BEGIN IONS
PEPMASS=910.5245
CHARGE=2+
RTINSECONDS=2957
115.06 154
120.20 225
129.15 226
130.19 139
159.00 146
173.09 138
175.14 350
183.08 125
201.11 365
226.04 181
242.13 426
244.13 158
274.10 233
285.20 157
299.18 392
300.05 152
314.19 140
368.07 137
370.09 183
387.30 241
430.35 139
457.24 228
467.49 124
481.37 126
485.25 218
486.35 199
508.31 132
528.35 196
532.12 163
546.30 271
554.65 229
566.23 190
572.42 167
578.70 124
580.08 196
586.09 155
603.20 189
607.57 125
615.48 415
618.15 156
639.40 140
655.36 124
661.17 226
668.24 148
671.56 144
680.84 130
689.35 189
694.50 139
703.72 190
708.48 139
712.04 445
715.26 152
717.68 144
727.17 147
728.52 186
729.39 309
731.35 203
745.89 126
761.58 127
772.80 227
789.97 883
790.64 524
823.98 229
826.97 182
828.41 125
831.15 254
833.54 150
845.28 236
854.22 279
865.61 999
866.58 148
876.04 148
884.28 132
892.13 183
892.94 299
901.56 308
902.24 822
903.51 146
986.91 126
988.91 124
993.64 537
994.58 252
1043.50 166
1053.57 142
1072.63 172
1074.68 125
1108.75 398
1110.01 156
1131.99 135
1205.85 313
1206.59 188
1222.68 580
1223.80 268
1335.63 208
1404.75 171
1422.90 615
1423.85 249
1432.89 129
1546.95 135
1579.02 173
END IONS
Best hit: LQGVSINDKHIEVIVR [0.99]
Elemental formula: C80H138N24O24
Monoisotopic mass: 1819.0316 Da
Cleavages seen: 14 of 15
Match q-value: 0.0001
Precursor neutral mass: 1819.034 Da
Stretches of unproven order: E12-V13
Fragment ions:
mz,ion
175.14,y1
274.10,y2
387.30,y3
615.48,y5
728.52,y6
865.61,y7
993.64,y8
1108.75,y9
1222.68,y10
1335.63,y11
1422.90,y12
712.04,y12++
761.58,y13++
1579.02,y14
789.97,y14++
854.22,y15++
242.13,b2
299.18,b3
485.25,b5
1205.85,b11
1546.95,b14
694.50,b7-H2O
1074.68,b10-H2O
457.24,a5
901.56,p-H2O++
866.58,y7 isotope
994.58,y8 isotope
1223.80,y10 isotope
1423.85,y12 isotope

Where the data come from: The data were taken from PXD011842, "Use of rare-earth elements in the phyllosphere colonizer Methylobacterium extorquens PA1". The sample was sourced from Methylorubrum extorquens PA1. Conditions of this sample: strain: PA1; material: bacterial cells. Protein cleavage by trypsin. The instrument was Orbitrap Fusion, and the fragmentation method was HCD. Low-resolution MS/MS; allow 0.5 m/z on fragment masses.